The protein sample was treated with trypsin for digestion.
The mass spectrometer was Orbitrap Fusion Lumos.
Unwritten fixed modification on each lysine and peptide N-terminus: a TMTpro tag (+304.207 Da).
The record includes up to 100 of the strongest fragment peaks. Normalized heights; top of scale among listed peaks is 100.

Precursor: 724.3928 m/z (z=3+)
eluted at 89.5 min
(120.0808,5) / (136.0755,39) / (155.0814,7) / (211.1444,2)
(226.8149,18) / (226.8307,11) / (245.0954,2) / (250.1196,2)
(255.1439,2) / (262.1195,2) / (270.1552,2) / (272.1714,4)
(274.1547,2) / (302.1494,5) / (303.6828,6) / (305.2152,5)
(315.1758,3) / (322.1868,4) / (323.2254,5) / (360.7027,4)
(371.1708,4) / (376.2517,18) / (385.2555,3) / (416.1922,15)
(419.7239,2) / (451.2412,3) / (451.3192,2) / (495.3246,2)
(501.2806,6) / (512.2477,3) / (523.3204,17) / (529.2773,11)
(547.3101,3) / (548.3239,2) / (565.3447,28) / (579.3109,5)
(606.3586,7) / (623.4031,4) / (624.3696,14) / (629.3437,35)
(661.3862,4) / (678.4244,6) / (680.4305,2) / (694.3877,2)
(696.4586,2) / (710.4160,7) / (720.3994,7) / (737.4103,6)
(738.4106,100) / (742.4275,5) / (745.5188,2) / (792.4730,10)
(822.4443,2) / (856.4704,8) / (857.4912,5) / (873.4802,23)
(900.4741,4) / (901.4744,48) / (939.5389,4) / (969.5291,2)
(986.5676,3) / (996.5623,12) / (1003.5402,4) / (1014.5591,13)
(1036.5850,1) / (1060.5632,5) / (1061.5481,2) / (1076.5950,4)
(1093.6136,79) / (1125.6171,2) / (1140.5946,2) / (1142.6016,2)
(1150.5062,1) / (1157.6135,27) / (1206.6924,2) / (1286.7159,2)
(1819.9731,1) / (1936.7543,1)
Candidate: AFTNYLPGFNIPM[+15.9949]LPR (0.99)
Modifications: oxidation on M13; Share of listed intensity explained: 82%; Bonds covered: 13 of 15; Residues whose order the peaks leave open: P12-M13, P15-R16
What each peak is: 120.0808 -> imm(F), 136.0755 -> imm(Y), 155.0814 -> PG internal, 211.1444 -> LP internal, 245.0954 -> PM[+15.9949] internal, 255.1439 -> y2-NH3, 262.1195 -> FN internal, 272.1714 -> y2, 302.1494 -> PGF internal, 305.2152 -> intact tag, 315.1758 -> y5 2+, 376.2517 -> b1, 385.2555 -> y3, 416.1922 -> PGFN internal, 495.3246 -> a2, 523.3204 -> b2, 529.2773 -> PGFNI internal, 547.3101 -> y10-CH4SO 2+, 565.3447 -> y5-CH4SO, 579.3109 -> y10 2+, 606.3586 -> b3-H2O, 624.3696 -> b3, 629.3437 -> y5, 710.4160 -> a4, 720.3994 -> b4-H2O, 738.4106 -> b4, 742.4275 -> y6, 792.4730 -> y7-CH4SO, 856.4704 -> y7, 873.4802 -> a5, 901.4744 -> b5, 939.5389 -> y8-CH4SO, 986.5676 -> a6, 996.5623 -> y9-CH4SO, 1003.5402 -> y8, 1014.5591 -> b6, 1060.5632 -> y9, 1093.6136 -> y10-CH4SO, 1140.5946 -> y10-NH3, 1157.6135 -> y10, 1206.6924 -> y11-CH4SO